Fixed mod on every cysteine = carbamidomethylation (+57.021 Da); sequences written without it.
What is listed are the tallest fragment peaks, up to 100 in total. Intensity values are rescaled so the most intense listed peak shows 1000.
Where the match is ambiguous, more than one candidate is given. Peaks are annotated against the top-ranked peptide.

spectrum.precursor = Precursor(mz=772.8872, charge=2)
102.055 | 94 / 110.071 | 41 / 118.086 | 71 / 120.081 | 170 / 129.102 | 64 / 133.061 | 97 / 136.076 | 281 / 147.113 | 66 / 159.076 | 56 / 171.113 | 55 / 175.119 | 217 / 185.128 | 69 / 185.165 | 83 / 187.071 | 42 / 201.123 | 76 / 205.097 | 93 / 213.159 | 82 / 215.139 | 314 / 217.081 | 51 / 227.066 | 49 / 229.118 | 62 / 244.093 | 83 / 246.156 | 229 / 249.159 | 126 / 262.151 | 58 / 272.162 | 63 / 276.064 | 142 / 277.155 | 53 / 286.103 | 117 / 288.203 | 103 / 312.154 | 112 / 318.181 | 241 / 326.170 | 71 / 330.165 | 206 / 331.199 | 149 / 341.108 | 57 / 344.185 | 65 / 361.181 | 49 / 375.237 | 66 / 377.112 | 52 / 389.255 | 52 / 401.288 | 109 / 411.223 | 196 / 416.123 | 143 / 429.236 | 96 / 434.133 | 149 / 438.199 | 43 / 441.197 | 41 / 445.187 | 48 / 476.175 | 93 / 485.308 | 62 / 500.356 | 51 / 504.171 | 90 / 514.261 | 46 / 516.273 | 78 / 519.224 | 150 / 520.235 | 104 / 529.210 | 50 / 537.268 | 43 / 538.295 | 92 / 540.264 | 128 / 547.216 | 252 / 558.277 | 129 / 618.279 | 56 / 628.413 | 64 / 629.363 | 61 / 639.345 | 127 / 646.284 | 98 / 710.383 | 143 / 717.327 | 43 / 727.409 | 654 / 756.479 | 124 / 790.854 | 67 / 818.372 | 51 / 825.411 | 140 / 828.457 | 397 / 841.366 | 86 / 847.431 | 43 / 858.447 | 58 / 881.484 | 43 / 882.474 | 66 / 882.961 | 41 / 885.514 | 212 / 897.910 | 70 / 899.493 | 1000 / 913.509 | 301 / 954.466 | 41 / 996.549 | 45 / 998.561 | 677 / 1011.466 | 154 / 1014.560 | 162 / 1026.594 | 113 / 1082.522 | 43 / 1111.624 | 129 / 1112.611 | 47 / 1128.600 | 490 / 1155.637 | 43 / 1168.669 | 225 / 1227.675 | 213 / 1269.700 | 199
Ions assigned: 175.119 [y1 +R], 246.156 [y2 +A], 361.181 [y3 +D], 727.409 [y7], 828.457 [y8 +T], 899.493 [y9 +A], 998.561 [y10 +V], 1168.669 [y12 +GL], 276.064 [b2 +DC], 377.112 [b3 +T], 434.133 [b4 +G], 547.216 [b5 +L], 646.284 [b6 +V], 717.327 [b7 +A], 818.372 [b8 +T], 710.383 [y7-NH3], 881.484 [y9-H2O], 882.474 [y9-NH3], 416.123 [b4-H2O], 529.210 [b5-H2O], 519.224 [a5], 272.162 [TGL internal]
Interpretation: DCTGLVATPGLVDAR (prob. 99%)
Molecular formula: C64H109N19O23S
Calculated monoisotopic mass: 1543.7664 Da
Share of listed intensity explained: 38%
Bonds covered: 10 of 14
Residues whose order the peaks leave open: D1-C2, P9-V12
Further peaks fit a co-eluting peptide: FGIVNEEQQVILR [z=2] - 205.097 [b2], 288.203 [y2], 318.181 [b3], 401.288 [y3], 500.356 [y4], 628.413 [y5], 885.514 [y7], 1014.560 [y8], 1128.600 [y9], 1227.675 [y10]

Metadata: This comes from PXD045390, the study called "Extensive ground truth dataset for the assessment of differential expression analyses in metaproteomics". Digestion enzyme: trypsin. For these measurements the instrument was Orbitrap Exploris 480 and fragmentation was done by HCD.